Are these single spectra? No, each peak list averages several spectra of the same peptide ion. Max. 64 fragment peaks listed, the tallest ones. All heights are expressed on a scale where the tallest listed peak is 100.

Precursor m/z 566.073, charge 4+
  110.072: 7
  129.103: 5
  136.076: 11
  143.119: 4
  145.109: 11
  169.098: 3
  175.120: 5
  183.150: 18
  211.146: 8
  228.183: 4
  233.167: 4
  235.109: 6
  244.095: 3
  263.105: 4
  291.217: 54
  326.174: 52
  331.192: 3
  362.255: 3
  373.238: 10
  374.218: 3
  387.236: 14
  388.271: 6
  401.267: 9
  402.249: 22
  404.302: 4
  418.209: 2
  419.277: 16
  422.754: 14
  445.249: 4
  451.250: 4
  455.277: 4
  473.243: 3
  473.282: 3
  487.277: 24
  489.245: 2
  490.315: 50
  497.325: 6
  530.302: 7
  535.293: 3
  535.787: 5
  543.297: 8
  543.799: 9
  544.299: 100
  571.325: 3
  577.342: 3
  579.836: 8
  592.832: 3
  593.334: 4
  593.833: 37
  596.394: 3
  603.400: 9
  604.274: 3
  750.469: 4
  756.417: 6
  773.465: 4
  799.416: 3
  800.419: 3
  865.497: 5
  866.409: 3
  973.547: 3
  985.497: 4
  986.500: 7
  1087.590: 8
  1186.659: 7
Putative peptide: [+144.1021]-K[+144.1021]C[+57.0215]PVAENVPIDFLAQK[+144.1021]
Estimated probability: 0.99
Elemental formula: C94[13C]9H169N24[15N]3O27S | Explained intensity: 75% | Backbone bonds with an ion: 12 of 15
Fragment ions: intact tag at 145.109 | int PI-CO at 183.150 | int PI at 211.146 | int DF-CO at 235.109 | int EN at 244.095 | int DF at 263.105 | y1 at 291.217 | int PID at 326.174 | b4++ at 387.236 | y2-H2O at 401.267 | y2-NH3 at 402.249 | y2 at 419.277 | b5++ at 422.754 | int PIDF at 473.243 | b6++ at 487.277 | y3 at 490.315 | b7-H2O++ at 535.293 | b7-NH3++ at 535.787 | b7++ at 544.299 | b2 at 577.342 | b8++ at 593.833 | y4 at 603.400 | y5 at 750.469 | b11++ at 756.417 | b4 at 773.465 | y6 at 865.497 | b6 at 973.547 | b7 at 1087.590 | b8 at 1186.659

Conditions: Taxonomy: Plasmodium falciparum. The technique used to fragment the peptides was HCD.